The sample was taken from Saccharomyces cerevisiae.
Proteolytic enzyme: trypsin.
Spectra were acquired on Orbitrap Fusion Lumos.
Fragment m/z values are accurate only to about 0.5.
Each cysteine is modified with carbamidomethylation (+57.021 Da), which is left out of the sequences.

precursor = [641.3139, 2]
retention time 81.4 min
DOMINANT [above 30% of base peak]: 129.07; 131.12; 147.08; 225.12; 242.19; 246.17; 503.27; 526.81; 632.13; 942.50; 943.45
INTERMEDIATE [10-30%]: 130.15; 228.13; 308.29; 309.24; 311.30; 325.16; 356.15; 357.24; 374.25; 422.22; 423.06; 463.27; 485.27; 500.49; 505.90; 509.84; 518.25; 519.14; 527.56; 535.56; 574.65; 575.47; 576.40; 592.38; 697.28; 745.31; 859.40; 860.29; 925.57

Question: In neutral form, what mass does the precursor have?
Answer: That works out to 1280.613 Da: (m/z − 1.00728) × 2.

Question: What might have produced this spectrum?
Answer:
  LQT[+79.9663]NLEEQVK - 0.99

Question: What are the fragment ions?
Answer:
  129.07 y1-H2O
  147.08 y1
  225.12 b2-NH3
  228.13 y2-H2O
  242.19 b2
  246.17 y2
  325.16 b3-H3PO4
  356.15 y3-H2O
  357.24 y3-NH3
  374.25 y3
  485.27 y4-H2O
  503.27 y4
  592.38 p-H3PO4²⁺
  745.31 y6
  859.40 y7
  942.50 y8-H3PO4
  943.45 y8-H3PO4 13C

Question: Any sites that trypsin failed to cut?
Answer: The peptide contains none.

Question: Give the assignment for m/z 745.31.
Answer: That's y6 at m/z 745.31, in other words the last 6 residues (LEEQVK), charge 1+.

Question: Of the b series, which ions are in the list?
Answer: b2.

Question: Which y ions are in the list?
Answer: y1, y2, y3, y4, y6 and y7.